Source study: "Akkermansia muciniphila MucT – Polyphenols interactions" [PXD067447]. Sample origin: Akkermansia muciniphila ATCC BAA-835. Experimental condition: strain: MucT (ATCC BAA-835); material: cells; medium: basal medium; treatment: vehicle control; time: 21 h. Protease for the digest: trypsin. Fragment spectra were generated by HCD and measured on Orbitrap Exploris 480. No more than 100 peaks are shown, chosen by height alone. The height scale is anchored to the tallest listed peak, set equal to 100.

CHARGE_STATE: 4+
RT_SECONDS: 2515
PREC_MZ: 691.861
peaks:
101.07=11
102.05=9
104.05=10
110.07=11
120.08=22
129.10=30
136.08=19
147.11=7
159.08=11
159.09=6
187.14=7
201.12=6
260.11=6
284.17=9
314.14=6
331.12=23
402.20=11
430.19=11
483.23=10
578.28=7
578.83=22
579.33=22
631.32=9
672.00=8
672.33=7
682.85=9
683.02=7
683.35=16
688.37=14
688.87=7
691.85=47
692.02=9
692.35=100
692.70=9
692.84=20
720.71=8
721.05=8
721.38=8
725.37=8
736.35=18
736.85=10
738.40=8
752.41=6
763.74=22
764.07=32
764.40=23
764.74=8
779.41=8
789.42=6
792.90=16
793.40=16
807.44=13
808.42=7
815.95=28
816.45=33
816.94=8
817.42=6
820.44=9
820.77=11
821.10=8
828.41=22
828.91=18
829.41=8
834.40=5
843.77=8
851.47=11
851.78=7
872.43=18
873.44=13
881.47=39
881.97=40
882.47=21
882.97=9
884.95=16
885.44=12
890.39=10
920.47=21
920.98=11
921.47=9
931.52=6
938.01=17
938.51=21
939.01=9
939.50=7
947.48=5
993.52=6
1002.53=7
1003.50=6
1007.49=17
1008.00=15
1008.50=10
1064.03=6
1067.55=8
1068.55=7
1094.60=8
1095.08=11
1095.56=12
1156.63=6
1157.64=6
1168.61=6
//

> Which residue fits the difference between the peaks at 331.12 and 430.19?
The residue matching the gap of 99.07 is valine (V), residue mass 99.07.

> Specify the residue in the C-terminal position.
The residue is lysine (K).

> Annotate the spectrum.
147.11 y1, 284.17 y2, 688.37 y12^2+, 815.95 y15^2+, 881.47 y16^2+, 938.01 y17^2+, 159.08 b2, 331.12 b4, 430.19 b5, 890.39 b10, 1003.50 b11, 129.10 y1-H2O, 807.44 y15-NH3^2+, 993.52 y18-NH3^2+, 402.20 a5, 314.14 int. GGAQ, 101.07 immonium Q, 102.05 immonium E, 104.05 immonium M, 110.07 immonium H, 120.08 immonium F, 688.87 y12^2+ M+1, 816.45 y15^2+ M+1, 881.97 y16^2+ M+1, 882.47 y16^2+ M+2, 882.97 y16^2+ M+3, 938.51 y17^2+ M+1, 939.01 y17^2+ M+2, 939.50 y17^2+ M+3

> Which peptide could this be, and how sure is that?
TGGDVFGGAQIMGVVHGLEKDAVLEHK
Match confidence: 99%
Lower-ranked matches: none